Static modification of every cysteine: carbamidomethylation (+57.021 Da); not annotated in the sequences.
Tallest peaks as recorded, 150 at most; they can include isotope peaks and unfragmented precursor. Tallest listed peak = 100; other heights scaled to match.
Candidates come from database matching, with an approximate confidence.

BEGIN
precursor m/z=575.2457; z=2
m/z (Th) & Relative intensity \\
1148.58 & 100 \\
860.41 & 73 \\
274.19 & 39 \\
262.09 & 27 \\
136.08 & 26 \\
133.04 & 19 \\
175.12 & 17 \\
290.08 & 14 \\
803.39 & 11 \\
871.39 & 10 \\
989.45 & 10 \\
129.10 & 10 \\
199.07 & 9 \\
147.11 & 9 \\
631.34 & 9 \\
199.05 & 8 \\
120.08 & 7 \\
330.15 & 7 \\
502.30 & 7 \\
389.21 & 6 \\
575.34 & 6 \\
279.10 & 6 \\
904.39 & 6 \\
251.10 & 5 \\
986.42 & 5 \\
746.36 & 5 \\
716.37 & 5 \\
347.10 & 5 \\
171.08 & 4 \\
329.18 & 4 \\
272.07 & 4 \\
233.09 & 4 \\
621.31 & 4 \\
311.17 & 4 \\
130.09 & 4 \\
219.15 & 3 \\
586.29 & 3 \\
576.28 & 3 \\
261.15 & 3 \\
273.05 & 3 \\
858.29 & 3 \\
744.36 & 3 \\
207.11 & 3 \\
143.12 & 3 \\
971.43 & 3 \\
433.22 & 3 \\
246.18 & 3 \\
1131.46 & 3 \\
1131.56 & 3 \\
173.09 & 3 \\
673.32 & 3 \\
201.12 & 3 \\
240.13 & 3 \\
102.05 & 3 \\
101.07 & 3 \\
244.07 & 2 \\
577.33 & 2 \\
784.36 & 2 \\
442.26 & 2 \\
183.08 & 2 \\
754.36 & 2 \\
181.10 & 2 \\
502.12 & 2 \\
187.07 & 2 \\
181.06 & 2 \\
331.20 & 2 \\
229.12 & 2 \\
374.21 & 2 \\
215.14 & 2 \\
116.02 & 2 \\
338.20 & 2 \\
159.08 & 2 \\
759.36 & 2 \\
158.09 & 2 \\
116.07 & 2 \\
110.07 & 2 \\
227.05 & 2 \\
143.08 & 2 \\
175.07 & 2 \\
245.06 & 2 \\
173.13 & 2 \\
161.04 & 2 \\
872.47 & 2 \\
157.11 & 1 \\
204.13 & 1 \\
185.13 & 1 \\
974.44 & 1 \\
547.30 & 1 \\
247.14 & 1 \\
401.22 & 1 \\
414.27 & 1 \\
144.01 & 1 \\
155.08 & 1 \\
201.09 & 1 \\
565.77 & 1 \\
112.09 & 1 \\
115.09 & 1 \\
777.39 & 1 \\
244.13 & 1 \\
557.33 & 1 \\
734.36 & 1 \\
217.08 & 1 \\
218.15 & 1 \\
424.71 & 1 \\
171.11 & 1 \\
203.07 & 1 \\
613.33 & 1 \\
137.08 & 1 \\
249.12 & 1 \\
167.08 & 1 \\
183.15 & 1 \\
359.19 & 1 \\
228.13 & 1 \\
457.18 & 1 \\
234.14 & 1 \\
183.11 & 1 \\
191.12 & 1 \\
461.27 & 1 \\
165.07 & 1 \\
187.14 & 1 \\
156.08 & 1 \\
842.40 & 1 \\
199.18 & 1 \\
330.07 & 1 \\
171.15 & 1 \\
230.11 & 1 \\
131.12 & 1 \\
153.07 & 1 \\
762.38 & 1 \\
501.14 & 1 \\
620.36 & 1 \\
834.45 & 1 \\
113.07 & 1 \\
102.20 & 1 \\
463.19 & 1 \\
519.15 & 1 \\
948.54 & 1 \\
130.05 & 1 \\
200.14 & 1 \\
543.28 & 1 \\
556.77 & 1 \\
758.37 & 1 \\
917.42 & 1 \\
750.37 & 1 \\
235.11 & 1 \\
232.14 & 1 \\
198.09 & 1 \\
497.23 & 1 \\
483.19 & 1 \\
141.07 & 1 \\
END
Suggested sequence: CEGGDEIDVR
Confidence: 99%
Molecular formula: C44H72N14O20S; Monoisotopic mass: 1148.4768 Da; Precursor mass error: +0.0 ppm; Neutral mass: 1148.477 Da; Order not shown by the fragments: none
Interpreted peaks: 102.05 = immonium E; 112.09 = immonium R-NH3; 133.04 = a1; 157.11 = y1-H2O; 158.09 = y1-NH3; 159.08 = EG-CO internal; 175.12 = y1; 187.07 = EG internal; 201.12 = ID-CO internal; 229.12 = ID internal; 262.09 = a2; 272.07 = b2-H2O; 274.19 = y2; 290.08 = b2; 347.10 = b3; 389.21 = y3; 501.14 = b5-H2O; 502.30 = y4; 519.15 = b5; 613.33 = y5-H2O; 631.34 = y5; 746.36 = y6; 803.39 = y7; 842.40 = y8-H2O; 858.29 = b8-H2O; 860.41 = y8; 971.43 = y9-H2O; 989.45 = y9

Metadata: The sample was sourced from Nicotiana benthamiana. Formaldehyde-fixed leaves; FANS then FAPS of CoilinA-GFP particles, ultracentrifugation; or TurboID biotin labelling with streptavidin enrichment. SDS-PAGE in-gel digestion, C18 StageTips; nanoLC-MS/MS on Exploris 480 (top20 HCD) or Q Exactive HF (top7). Proteolysis: trypsin. Multiply charged fragments may be listed at their singly charged m/z, since the data were charge-deconvoluted.